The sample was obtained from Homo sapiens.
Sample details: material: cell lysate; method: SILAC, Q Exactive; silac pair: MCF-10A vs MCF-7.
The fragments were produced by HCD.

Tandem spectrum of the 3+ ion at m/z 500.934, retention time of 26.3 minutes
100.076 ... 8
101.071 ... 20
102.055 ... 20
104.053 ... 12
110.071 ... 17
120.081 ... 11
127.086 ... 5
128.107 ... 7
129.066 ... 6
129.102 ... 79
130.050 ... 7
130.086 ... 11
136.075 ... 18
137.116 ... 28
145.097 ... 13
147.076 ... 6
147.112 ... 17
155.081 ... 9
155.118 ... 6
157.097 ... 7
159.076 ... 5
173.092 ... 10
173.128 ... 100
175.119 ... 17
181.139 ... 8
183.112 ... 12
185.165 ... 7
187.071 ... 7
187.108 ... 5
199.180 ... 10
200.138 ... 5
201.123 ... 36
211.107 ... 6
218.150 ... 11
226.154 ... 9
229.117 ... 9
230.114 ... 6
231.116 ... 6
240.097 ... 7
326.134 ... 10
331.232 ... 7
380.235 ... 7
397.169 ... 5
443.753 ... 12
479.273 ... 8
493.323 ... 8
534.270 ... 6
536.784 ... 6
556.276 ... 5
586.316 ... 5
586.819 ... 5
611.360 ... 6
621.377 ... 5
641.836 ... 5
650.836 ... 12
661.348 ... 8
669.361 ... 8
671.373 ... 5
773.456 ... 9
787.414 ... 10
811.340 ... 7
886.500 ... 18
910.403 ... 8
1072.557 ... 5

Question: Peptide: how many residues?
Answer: A total of 14 residues.

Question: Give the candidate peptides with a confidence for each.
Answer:
#1 TVEVDAPKSQDLAK, probability 99%

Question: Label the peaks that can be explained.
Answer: {"imm(Q)": 101.071, "imm(E)": 102.055, "y1-H2O": 129.102, "y1-NH3": 130.086, "y1": 147.112, "a2": 173.128, "b2-H2O": 183.112, "y2-H2O": 200.138, "b2": 201.123, "y2": 218.150, "y3": 331.232, "y8^2": 443.753, "y9^2": 479.273, "y10^2": 536.784, "y11^2": 586.316, "y11^2+i": 586.819, "y12-H2O^2": 641.836, "y12^2": 650.836, "y6": 661.348, "y8": 886.500, "y10": 1072.557}

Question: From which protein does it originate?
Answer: Keratin, type I cytoskeletal 18 (KRT18, P05783), residues 234 to 247.